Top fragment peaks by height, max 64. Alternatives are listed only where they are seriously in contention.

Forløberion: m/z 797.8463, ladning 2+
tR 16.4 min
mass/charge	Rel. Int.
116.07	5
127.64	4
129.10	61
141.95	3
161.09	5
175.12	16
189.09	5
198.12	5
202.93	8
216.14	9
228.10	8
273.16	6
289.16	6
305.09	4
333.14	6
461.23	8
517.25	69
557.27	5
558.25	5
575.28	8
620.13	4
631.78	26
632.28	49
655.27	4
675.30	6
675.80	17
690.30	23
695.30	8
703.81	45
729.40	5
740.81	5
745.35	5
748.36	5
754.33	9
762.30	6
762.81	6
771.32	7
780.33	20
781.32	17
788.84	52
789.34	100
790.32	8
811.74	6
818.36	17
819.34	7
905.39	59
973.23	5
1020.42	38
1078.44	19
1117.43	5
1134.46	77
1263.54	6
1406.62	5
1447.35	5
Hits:
1) STGSKNDSWDNNNR (very strong)
Monoisotopic mass: 1593.6768 Da
Intensity explained: 76%
Protein match: Trinucleotide repeat-containing gene 6B protein (TNRC6B, Q9UPQ9)
Residues: 465-478
Organism: Homo sapiens
Neutral mass: 1593.678 Da
Peaks accounted for:
* 789.34 = parent-NH3++
* 1134.46 = y9
* 517.25 = y4
* 905.39 = y7
* 788.84 = parent-H2O++
* 632.28 = y5
* 703.81 = y12++
* 1020.42 = y8
* 631.78 = y10++
* 690.30 = b7
* 1078.44 = b10
* 818.36 = y6
* 175.12 = y1
* 754.33 = y13++
* 216.14 = SK internal
* 695.30 = y12-NH3++
* 575.28 = b6
* 461.23 = b5
* 228.10 = b3-H2O
* 675.30 = y11++
* 273.16 = GSK internal
* 289.16 = y2
* 333.14 = b4
* 557.27 = b6-H2O
* 198.12 = SK-H2O internal
* 1117.43 = y9-NH3
* 161.09 = a2
* 1406.62 = y12
* 558.25 = b6-NH3
* 189.09 = b2

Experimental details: The origin of the sample is Homo sapiens. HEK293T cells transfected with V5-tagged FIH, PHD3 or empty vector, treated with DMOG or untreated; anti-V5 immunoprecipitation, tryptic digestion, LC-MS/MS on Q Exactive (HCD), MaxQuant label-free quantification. Conditions of this sample: strain: HEK293T; medium: DMEM with 10% fetal calf serum and 2 mM glutamine; method: Q Exactive, HCD, label-free. Proteolysis: trypsin. The peptide ions were fragmented by HCD.